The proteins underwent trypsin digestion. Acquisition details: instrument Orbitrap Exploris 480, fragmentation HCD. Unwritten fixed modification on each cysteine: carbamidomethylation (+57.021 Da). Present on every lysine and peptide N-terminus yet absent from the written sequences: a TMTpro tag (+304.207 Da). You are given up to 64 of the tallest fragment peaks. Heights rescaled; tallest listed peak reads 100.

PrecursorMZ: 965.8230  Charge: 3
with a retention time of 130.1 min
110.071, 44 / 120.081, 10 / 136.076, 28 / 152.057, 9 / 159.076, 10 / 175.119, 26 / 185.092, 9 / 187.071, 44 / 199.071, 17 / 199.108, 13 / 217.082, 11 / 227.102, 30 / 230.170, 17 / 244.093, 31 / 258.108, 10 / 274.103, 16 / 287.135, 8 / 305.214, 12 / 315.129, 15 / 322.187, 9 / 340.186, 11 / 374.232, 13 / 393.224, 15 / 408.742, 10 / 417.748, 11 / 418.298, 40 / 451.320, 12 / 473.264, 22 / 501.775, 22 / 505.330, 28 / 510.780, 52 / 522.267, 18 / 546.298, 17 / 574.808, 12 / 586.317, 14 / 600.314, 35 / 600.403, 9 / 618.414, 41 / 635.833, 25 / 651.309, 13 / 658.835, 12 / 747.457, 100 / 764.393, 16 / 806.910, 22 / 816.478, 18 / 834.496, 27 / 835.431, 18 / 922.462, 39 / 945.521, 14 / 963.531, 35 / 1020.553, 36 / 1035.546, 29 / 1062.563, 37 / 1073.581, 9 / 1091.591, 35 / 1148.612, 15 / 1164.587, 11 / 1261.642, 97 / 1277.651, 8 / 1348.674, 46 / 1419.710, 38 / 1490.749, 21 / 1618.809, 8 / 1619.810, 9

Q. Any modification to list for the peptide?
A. No, none.

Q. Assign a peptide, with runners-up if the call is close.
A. LSLESEGAGEGAAASPELSALEEAFR - 99%

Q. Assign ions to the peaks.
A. F immonium (120.081) | internal-AS (159.076) | y1 (175.119) | internal-SP (185.092) | internal-EG (187.071) | internal-ES-H2O (199.071) | internal-PE-CO (199.108) | internal-ES (217.082) | internal-PE (227.102) | internal-GEG (244.093) | internal-EGA (258.108) | internal-SEG (274.103) | tag ion (305.214) | internal-EGAG (315.129) | y2 (322.187) | internal-PEL (340.186) | y3 (393.224) | b1 (418.298) | b2 (505.330) | y4 (522.267) | b3-H2O (600.403) | b3 (618.414) | y5 (651.309) | b4 (747.457) | y6 (764.393) | b5-H2O (816.478) | b5 (834.496) | y7 (835.431) | y8 (922.462) | b6-H2O (945.521) | b6 (963.531) | b7 (1020.553) | y9 (1035.546) | b8-H2O (1073.581) | b8 (1091.591) | b9 (1148.612) | y10 (1164.587) | y11 (1261.642) | b10 (1277.651) | y12 (1348.674) | y13 (1419.710) | y14 (1490.749) | y16 (1618.809) | y16 isotope (1619.810)